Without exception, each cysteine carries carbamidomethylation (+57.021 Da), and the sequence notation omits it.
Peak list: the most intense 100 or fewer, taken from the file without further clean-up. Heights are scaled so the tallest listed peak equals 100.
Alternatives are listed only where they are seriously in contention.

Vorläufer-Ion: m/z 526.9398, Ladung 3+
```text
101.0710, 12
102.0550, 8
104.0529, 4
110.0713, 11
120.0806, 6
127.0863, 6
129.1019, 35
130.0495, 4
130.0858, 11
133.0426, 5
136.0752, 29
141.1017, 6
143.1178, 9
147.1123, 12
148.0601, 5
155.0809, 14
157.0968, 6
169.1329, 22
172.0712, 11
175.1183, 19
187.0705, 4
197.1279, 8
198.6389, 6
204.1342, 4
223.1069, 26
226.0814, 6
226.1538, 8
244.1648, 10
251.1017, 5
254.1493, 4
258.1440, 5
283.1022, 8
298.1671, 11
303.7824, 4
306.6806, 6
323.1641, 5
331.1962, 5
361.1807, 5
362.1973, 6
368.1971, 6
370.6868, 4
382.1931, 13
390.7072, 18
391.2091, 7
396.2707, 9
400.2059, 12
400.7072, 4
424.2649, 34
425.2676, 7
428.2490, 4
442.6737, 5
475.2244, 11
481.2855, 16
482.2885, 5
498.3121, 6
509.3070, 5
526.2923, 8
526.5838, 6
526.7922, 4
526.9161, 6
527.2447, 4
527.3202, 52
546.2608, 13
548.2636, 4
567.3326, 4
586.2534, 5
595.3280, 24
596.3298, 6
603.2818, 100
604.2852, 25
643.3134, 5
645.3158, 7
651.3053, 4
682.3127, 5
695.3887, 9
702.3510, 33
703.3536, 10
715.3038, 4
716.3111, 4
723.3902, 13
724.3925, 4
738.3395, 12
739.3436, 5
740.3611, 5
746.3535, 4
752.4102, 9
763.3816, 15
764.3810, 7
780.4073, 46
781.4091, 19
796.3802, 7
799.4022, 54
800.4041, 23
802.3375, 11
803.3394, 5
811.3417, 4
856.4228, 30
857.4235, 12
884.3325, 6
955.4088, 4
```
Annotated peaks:
- 175.1183: y1
- 361.1807: y3
- 475.2244: y4
- 546.2608: y5
- 603.2818: y6
- 702.3510: y7
- 799.4022: y8
- 400.2059: y8^2+
- 856.4228: y9
- 424.2649: b4
- 481.2855: b5
- 595.3280: b6
- 298.1671: b6^2+
- 723.3902: b7
- 362.1973: b7^2+
- 780.4073: b8
- 390.7072: b8^2+
- 586.2534: y6-NH3
- 763.3816: b8-NH3
- 382.1931: b8-NH3^2+
- 396.2707: a4
- 567.3326: a6
- 695.3887: a7
- 752.4102: a8
- 127.0863: int(GP-CO)
- 129.1019: int(VG-CO)
- 155.0809: int(GP)
- 157.0968: int(VG)
- 169.1329: int(PV-CO)
- 172.0712: int(GN)
- 187.0705: int(GE)
- 197.1279: int(PV)
- 254.1493: int(GPV)
- 101.0710: imm(Q)
- 102.0550: imm(E)
- 391.2091: b8^2+ isotope
- 400.7072: y8^2+ isotope
- 425.2676: b4 isotope
- 482.2885: b5 isotope
- 596.3298: b6 isotope
- 604.2852: y6 isotope
- 703.3536: y7 isotope
- 724.3925: b7 isotope
- 764.3810: b8-NH3 isotope
- 781.4091: b8 isotope
- 800.4041: y8 isotope
- 857.4235: y9 isotope
Assignment: RGPIGNQGPVGANGER 0.99
Mods: none | Calculated monoisotopic mass: 1577.8023 Da | Precursor mass error: -3.0 ppm | Bonds covered: 11 of 15 | Protein match: Collagen alpha-1(I) chain-like (LOC116295430, A0A6P8HUN6) | Location: 1082-1097 | Observed mass: 1577.798 Da

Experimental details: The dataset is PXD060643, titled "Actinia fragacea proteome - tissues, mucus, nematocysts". Sample from Actinia fragacea. Experimental condition: extract: SDT buffer protein extract, trypsin digest. Digestion was done with trypsin. Data were collected with HCD fragmentation on Q Exactive HF.